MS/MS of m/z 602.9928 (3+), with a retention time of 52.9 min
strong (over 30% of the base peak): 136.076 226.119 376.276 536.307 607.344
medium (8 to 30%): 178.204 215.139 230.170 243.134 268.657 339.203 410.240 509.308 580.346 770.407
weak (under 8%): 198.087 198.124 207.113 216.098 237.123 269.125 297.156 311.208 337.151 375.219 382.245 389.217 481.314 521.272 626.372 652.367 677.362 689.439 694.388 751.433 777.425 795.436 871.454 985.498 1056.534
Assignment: LEPQIAVANTYAC(cam)K(tmt) - 0.99
Formula: C77[13C]4H132N19[15N]O24S
Cleavages seen: 9 of 13
Protein's organism: Mus musculus
Ions assigned: 607.344 [y3], 536.307 [y2], 136.076 [imm Y], 226.119 [internal PQ], 376.276 [y1], 770.407 [y4], 410.240 [internal PQIA], 339.203 [internal PQI], 230.170 [tag ion], 215.139 [a2], 509.308 [internal PQIAV], 580.346 [internal PQIAVA], 243.134 [b2], 268.657 [y2^2+], 871.454 [y5], 198.124 [internal PQ-CO], 198.087 [internal NT-H2O], 1056.534 [y7], 985.498 [y6], 216.098 [internal NT], 652.367 [b6], 751.433 [b7]

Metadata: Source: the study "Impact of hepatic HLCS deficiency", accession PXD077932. Source organism: Mus musculus. Proteins were digested with trypsin. Precursors were fragmented using HCD; instrument: Orbitrap Fusion Lumos.